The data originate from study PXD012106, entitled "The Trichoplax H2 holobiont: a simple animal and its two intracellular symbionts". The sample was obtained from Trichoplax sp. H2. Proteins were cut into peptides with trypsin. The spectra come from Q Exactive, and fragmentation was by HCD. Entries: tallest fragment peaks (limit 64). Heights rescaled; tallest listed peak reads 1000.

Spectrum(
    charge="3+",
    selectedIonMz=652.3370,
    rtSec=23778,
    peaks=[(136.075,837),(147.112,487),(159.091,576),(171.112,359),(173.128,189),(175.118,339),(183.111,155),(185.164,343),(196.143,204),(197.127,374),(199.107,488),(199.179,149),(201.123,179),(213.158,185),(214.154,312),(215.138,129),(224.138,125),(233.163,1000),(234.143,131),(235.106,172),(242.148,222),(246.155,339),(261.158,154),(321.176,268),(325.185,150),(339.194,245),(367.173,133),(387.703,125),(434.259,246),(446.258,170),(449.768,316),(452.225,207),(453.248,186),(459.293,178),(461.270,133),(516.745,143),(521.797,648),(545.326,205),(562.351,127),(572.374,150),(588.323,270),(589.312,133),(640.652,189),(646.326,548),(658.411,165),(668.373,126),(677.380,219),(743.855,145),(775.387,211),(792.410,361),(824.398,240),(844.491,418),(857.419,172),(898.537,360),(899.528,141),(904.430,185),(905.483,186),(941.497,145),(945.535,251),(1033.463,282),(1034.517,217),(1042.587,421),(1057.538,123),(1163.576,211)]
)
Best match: QLLNHWEELDDKLSSK [confident, 99%]
Mods: none
Mass error: +4.9 ppm
Share of listed intensity explained: 43%
Protein: SH3 domain-containing protein (TRIADDRAFT_59818, B3S6I6)
Precursor neutral mass: 1953.989 Da
Identified fragments: [(147.112, "y1"), (159.091, "immonium W"), (173.128, "int(LS-CO)"), (183.111, "int(LS-H2O)"), (201.123, "int(LS)"), (214.154, "a2"), (224.138, "b2-H2O"), (234.143, "y2"), (242.148, "b2"), (321.176, "y3"), (339.194, "y6++"), (387.703, "b6-H2O++"), (434.259, "y4"), (452.225, "b7-H2O++"), (453.248, "y8++"), (516.745, "b8-H2O++"), (545.326, "y5-NH3"), (562.351, "y5"), (588.323, "b5-H2O"), (589.312, "b5-NH3"), (646.326, "p-H2O+++"), (677.380, "y6"), (743.855, "y12++"), (775.387, "b6-NH3"), (792.410, "b6"), (857.419, "y14++"), (904.430, "b7-NH3"), (905.483, "y8"), (1033.463, "b8-NH3"), (1034.517, "y9"), (1163.576, "b9")]